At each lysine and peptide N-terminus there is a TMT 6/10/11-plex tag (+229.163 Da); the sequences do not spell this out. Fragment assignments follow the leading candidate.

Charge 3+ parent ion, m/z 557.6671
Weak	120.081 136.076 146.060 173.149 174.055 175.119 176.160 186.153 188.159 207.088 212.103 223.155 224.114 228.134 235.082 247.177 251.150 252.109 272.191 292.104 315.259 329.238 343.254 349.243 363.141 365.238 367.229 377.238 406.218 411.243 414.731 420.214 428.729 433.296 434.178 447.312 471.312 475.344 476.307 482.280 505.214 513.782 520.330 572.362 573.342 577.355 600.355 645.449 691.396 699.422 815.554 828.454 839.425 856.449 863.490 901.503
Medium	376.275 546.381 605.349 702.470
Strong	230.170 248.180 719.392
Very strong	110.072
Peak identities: H immonium 110.072 | whole tag 230.170 | b4 719.392 | y1 376.275 | y5 702.470 | b3 605.349 | y3 546.381 | y2 475.344 | F immonium 120.081 | b5^2 428.729 | b2 476.307 | a4 691.396 | b1 377.238 | b5 856.449 | y4 645.449 | y6 815.554 | NH internal 252.109 | a5 828.454 | HI-28 internal 223.155 | GVA internal 228.134 | b5-17 839.425 | a3 577.355 | a1 349.243 | b5-17^2 420.214 | NH-28 internal 224.114 | HI internal 251.150 | b7^2 513.782
Plausible peptides:
  FVENHIGVAVK [99%]
Modifications: only the fixed ones
Theoretical neutral mass: 1669.9921 Da
Error: -7.6 ppm
Cleavages seen: 10 of 10
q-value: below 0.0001
Protein: Adenylosuccinate synthetase isozyme 1 (ADSS1, A0A3Q2GSI4)
Position in protein: 454-464
Species: Equus caballus
Neutral mass: 1669.979 Da

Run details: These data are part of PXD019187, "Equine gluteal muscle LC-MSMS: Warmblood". Sample source (organism): Equus caballus. Conditions of this sample: strain: Warmblood; material: gluteus medius muscle; mixed groups: myofibrillar myopathy and control horses in one TMT10 set; extract: RIPA buffer protein extract, tryptic peptides. Enzyme: trypsin. Source instrument: Q Exactive HF.